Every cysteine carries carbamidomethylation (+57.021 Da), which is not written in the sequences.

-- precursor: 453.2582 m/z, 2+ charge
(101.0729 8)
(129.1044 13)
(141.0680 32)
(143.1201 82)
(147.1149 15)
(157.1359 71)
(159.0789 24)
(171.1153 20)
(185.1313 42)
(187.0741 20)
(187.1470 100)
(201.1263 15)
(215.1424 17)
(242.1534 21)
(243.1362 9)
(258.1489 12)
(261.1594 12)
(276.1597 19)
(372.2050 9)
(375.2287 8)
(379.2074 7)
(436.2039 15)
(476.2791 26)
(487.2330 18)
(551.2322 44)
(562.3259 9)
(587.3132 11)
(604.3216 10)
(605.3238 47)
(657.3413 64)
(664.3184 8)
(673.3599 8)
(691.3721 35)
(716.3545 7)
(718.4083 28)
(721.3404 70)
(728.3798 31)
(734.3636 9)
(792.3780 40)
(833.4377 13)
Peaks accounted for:
  147.1149 y1
  261.1594 y2
  562.3259 y5
  691.3721 y6
  215.1424 b2
  129.1044 y1-H2O
  673.3599 y6-H2O
  187.1470 a2
Best match: TIESTLNK (confidence 99%)
Mods: none
Precursor error: +16.9 ppm
Bonds covered: 4 of 7
Observed mass: 904.502 Da
Order not shown by the fragments: T1-I2, S4-L6

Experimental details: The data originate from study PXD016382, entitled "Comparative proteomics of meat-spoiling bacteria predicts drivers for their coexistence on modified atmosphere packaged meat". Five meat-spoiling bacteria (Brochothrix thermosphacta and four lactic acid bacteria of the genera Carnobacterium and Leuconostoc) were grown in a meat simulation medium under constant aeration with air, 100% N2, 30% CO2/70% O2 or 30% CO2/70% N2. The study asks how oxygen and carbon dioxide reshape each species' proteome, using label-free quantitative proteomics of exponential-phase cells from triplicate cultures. Conditions of this sample: material: bacterial cells; medium: meat simulation medium; time: exponential growth phase. The protease here was trypsin. Run on Q Exactive HF-X, fragmented with HCD.